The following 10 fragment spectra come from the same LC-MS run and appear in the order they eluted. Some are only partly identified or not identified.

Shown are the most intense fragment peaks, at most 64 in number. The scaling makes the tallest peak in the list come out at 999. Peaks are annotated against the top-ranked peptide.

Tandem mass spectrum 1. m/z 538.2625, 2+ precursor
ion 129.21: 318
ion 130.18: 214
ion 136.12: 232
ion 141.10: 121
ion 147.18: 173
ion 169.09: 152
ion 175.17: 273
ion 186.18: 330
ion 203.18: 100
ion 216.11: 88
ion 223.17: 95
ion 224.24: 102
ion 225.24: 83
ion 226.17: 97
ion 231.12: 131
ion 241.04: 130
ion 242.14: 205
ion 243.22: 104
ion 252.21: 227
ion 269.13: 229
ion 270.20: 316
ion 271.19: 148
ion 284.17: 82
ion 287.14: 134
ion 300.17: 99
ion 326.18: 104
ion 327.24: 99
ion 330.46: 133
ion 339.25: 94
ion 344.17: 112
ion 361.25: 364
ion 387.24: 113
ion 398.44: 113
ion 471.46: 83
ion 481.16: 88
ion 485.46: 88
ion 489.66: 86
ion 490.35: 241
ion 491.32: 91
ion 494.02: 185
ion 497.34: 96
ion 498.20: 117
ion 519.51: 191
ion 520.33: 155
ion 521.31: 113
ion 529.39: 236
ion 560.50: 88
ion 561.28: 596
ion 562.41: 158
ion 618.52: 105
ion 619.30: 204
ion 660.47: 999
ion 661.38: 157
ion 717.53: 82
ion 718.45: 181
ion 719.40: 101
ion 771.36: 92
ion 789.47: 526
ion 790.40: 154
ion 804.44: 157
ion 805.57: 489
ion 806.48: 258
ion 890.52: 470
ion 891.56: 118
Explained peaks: no ion series assigned
Candidates, best first: no reliable match

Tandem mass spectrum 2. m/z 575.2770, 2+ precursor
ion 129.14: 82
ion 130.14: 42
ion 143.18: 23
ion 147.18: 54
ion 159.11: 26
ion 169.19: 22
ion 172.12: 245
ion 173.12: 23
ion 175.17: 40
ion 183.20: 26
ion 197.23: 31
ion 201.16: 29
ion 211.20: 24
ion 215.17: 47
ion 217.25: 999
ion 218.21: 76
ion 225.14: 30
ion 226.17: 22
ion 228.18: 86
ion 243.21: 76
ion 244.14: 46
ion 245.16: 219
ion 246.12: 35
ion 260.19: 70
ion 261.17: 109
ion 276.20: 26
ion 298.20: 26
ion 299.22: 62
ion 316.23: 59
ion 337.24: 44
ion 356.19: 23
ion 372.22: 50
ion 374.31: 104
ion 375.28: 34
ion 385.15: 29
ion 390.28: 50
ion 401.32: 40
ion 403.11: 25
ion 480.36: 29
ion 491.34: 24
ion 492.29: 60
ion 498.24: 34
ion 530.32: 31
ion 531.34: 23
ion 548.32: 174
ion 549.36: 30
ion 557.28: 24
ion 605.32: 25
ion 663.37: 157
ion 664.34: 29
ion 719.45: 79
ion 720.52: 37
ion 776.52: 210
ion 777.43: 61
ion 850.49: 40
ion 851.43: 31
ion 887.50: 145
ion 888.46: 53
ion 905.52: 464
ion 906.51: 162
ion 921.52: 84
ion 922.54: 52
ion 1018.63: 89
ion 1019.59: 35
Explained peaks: 129.14 y1-H2O, 147.18 y1, 201.16 y2-NH3, 217.25 a2, 218.21 y2, 228.18 b2-NH3, 245.16 b2, 356.19 b3-H2O, 374.31 b3, 375.28 b3 iso1, 390.28 y4, 530.32 b4, 776.52 y7, 777.43 y7 iso1, 887.50 y8-H2O, 905.52 y8, 906.51 y8 iso1, 1018.63 y9-H2O
Candidates, best first: {"IMERDDTAAK": "60%"}

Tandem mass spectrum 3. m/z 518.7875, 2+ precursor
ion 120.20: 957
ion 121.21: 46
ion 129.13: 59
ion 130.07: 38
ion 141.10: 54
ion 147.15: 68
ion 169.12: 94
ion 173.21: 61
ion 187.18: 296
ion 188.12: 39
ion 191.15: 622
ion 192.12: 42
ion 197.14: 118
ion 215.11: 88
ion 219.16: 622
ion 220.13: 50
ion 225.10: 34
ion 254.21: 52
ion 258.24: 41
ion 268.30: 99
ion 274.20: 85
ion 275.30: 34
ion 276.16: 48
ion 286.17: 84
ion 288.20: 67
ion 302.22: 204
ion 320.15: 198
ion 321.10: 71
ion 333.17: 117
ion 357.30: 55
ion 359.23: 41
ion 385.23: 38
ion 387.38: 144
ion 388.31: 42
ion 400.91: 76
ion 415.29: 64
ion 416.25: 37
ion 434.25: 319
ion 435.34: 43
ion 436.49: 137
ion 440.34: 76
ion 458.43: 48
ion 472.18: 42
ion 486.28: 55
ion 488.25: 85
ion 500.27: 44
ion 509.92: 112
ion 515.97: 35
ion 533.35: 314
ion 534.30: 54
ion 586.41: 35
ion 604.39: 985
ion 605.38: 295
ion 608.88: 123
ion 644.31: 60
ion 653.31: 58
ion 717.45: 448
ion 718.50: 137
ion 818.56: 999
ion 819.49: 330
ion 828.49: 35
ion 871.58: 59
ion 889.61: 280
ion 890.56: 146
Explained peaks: 120.20 immonium F, 129.13 y1-H2O, 147.15 y1, 191.15 a2, 219.16 b2, 302.22 b3-H2O, 320.15 b3, 359.23 y6 2+, 415.29 b4-H2O, 509.92 parent-H2O 2+, 586.41 y5-H2O, 604.39 y5, 605.38 y5 iso1, 717.45 y6, 718.50 y6 iso1, 818.56 y7, 819.49 y7 iso1
Candidates, best first: {"AFTLNETLK": "55%"}

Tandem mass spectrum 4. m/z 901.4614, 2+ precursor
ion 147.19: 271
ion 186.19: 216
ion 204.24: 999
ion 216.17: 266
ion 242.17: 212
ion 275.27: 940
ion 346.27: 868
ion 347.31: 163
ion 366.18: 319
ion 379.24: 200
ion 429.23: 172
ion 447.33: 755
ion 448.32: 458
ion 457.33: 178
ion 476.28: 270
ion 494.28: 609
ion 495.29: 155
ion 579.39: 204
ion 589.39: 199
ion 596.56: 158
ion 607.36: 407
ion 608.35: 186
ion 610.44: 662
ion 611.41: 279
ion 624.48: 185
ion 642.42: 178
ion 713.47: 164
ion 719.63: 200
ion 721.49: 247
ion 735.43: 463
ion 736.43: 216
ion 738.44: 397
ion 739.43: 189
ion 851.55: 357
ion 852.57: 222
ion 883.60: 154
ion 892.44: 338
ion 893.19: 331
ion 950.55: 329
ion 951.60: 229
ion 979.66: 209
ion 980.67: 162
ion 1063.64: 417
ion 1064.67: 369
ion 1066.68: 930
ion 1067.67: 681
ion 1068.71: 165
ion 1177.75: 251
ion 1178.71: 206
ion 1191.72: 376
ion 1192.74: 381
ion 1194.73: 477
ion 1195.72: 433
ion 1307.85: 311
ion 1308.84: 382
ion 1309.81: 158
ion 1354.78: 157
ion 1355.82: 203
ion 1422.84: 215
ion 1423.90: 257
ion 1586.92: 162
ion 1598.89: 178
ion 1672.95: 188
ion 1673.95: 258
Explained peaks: no ion series assigned
Candidates, best first: unidentified

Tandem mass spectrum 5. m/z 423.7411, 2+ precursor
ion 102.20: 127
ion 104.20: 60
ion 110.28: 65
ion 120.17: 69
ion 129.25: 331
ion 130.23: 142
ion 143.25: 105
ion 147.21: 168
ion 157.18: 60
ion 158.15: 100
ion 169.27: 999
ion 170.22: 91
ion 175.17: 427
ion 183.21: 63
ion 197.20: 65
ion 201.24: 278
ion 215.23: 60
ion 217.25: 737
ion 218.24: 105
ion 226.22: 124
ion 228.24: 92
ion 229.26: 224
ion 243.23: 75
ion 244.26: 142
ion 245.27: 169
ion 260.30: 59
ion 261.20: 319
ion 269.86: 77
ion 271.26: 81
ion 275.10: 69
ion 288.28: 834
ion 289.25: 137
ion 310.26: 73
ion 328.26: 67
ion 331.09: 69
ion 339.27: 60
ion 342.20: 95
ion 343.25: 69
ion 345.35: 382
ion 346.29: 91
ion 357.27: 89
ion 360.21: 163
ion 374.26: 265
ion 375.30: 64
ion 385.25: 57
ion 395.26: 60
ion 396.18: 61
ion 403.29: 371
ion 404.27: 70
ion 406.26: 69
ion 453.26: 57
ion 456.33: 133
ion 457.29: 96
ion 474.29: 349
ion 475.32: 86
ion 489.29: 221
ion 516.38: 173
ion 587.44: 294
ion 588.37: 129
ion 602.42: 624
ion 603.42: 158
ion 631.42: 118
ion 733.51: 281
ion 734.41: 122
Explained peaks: no ion series assigned
Candidates, best first: no reliable match

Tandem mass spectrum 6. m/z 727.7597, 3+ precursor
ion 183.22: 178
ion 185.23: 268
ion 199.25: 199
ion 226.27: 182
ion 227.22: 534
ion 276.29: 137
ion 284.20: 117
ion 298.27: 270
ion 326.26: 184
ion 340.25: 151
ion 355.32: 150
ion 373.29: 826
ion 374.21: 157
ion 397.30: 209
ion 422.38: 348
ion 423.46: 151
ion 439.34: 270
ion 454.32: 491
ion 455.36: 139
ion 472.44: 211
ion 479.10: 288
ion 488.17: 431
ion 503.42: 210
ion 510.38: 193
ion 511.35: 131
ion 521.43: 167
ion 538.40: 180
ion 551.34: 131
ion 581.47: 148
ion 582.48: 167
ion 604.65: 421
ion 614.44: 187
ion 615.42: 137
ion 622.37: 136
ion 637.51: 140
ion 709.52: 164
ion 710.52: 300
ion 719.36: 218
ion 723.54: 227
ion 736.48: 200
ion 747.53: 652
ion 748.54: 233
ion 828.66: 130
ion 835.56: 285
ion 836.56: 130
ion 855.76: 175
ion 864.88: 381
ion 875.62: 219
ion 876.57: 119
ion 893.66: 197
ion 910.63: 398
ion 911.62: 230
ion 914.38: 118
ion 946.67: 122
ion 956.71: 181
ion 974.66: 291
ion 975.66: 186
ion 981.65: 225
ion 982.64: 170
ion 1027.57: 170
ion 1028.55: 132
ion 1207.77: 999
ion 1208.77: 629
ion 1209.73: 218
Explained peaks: 226.27 b2, 276.29 y2 or b5 2+, 355.32 b3 or y3-H2O, 373.29 y3, 374.21 y3 iso1, 454.32 b4, 472.44 y4, 488.17 b9 2+, 551.34 b5, 604.65 y11 2+, 747.53 b7, 748.54 b7 iso1, 855.76 b16 2+ or y16-H2O 2+, 864.88 y16 2+, 875.62 b8, 876.57 b8 iso1, 910.63 y8, 911.62 y8 iso1, 914.38 y17 2+, 946.67 a9, 956.71 b9-H2O, 974.66 b9, 975.66 b9 iso1, 981.65 y9, 982.64 y9 iso1, 1207.77 y11, 1208.77 y11 iso1
Candidates, best first: {"KPEVPPVKVPEAPIEVVPEK": "99%"}
Elemental formula: C102H169N23O29 | Species: Homo sapiens | Residues the ladder does not order: K1-P2, P6-V7, P10-E11, P13-V16, P18-K20

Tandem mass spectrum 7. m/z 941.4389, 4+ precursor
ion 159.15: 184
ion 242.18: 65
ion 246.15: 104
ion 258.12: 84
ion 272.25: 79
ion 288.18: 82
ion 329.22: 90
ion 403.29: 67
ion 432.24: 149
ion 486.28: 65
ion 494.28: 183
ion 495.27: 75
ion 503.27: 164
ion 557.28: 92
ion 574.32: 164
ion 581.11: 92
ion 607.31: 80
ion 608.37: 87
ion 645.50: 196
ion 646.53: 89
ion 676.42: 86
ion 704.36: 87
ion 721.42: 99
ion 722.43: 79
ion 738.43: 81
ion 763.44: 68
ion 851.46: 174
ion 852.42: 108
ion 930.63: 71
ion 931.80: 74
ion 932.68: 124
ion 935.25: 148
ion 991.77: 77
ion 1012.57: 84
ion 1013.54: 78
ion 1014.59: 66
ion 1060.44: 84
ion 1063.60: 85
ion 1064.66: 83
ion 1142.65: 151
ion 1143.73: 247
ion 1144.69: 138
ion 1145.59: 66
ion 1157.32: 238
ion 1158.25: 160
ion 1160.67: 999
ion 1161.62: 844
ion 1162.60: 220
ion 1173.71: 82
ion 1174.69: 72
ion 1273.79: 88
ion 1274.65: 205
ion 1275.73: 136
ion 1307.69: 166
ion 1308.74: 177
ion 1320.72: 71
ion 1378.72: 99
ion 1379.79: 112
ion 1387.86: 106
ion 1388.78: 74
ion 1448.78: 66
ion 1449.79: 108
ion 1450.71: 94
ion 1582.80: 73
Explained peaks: no ion series assigned
Candidates, best first: unidentified

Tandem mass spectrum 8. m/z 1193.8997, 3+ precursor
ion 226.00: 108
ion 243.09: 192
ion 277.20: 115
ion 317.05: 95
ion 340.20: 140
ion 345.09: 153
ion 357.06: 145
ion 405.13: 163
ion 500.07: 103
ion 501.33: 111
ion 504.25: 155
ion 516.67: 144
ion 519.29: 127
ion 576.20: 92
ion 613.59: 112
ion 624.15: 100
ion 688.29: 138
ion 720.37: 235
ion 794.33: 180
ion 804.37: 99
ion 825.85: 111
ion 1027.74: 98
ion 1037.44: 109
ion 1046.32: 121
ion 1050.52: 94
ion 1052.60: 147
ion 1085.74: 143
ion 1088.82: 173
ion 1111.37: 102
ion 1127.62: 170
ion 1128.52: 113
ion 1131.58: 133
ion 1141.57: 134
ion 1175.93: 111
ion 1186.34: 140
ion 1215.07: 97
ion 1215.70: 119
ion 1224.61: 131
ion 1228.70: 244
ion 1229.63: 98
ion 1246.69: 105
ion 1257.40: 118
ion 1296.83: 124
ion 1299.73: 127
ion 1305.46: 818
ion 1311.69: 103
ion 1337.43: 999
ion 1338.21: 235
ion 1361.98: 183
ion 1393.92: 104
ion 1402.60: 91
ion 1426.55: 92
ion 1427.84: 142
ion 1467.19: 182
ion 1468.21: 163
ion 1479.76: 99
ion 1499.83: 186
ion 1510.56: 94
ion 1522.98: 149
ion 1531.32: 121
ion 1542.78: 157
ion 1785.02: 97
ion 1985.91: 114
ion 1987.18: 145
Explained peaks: 243.09 b2, 345.09 y3, 501.33 b4-H2O, 519.29 b4, 720.37 y6, 794.33 b6, 1085.74 y19 2+, 1127.62 y9, 1128.52 y9 iso1, 1215.07 y21 2+, 1228.70 y10, 1229.63 y10 iso1, 1299.73 y11, 1337.43 y23 2+, 1393.92 y24 2+, 1427.84 y12, 1467.19 y25 2+, 1531.32 y26 2+, 1542.78 y13, 1785.02 y15, 1985.91 y17
Candidates, best first: {"IEFEQFLPM(ox)MQAISNNKDQATYEDFVEGLR": "95%"}
Elemental formula: C158H239N39O52S2 | Species: Homo sapiens | Residues the ladder does not order: I1-E2, F3-E4, P8-M9, M10-Q11, A12-I13, S14-N15, N16-K17, Y22-D24, F25-E27, G28-R30

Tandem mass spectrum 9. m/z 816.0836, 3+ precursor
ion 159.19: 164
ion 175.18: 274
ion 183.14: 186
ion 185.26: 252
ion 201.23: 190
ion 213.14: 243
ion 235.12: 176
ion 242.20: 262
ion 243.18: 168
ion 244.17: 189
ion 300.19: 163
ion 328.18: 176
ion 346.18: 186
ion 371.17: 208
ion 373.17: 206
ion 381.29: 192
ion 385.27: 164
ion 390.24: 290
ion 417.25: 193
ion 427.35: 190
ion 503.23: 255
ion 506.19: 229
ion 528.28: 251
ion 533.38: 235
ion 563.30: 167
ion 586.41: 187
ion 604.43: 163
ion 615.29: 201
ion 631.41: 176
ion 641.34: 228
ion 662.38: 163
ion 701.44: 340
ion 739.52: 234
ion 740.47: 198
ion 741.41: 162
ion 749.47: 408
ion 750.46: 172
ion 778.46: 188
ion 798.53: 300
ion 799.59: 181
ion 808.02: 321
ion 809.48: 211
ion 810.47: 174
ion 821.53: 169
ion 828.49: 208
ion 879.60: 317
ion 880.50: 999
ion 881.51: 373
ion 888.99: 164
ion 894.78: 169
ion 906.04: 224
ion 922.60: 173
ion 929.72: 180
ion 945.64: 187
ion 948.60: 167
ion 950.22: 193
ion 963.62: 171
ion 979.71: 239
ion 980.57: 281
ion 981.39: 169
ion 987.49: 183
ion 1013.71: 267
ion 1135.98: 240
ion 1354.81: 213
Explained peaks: 175.18 y1, 185.26 a2, 213.14 b2, 346.18 y3-NH3, 528.28 b5, 533.38 y5, 604.43 y11 2+, 641.34 b6, 662.38 y6, 749.47 y7, 750.46 y7 iso1, 809.48 b8-H2O, 880.50 y8, 881.51 y8 iso1, 948.60 b18-H2O 2+, 979.71 y9 or y19-H2O 2+, 1354.81 b13
Candidates, best first: {"LVEEGIVSPSDLDLVMSEGLGMR": "99%"}
Elemental formula: C104H176N26O37S2 | Species: Homo sapiens | Residues the ladder does not order: L1-V2, E3-G5, V7-L12, L14-V15, G19-M22

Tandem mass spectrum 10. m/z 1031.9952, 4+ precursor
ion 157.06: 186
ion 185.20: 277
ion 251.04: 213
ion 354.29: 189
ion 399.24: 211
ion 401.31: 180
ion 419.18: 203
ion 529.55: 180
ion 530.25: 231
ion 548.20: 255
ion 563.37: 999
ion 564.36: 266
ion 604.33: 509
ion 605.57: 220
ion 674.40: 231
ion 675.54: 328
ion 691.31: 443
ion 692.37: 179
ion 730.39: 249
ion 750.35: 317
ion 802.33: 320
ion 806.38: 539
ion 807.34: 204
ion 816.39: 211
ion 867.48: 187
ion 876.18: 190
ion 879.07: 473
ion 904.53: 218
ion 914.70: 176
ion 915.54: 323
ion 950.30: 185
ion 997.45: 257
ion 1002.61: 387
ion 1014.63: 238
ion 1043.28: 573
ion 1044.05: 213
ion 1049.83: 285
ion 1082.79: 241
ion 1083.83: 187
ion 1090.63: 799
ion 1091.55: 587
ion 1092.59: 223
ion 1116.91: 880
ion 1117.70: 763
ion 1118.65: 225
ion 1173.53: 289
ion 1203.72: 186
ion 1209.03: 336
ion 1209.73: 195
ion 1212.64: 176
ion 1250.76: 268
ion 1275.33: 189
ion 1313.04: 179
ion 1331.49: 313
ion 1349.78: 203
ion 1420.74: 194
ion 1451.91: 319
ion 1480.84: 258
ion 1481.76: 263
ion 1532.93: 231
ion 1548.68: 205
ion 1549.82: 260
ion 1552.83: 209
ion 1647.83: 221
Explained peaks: 157.06 y1-H2O, 251.04 b2, 563.37 y4, 564.36 y4 iso1, 604.33 b5, 674.40 y5-NH3, 675.54 b12 2+, 691.31 y5, 692.37 y5 iso1, 802.33 b7, 806.38 y6, 807.34 y6 iso1, 915.54 b8, 1002.61 b9, 1090.63 y9, 1091.55 y9 iso1, 1203.72 y10, 1349.78 b12, 1480.84 b13, 1481.76 b13 iso1, 1548.68 y13, 1647.83 y14
Candidates, best first: {"HLPQQPTLSDMTMYEMNFSLLVEDTLGNIDQPQYR": "90%"}
Elemental formula: C180H278N46O59S3 | Species: Homo sapiens | Residues the ladder does not order: H1-L2, P3-Q5, P6-T7, D10-T12, Y14-L21, E23-T25, G27-I29, P32-R35

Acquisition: Origin (species): Homo sapiens. Experimental condition: material: skeletal muscle biopsy; clinical group: healthy (no neuromuscular disorder); extract: whole tissue protein lysate, tryptic digest. Protease used: trypsin. Precursors were fragmented using HCD; instrument: Orbitrap Fusion Lumos. The fragment scans are low resolution (about ±0.5 m/z).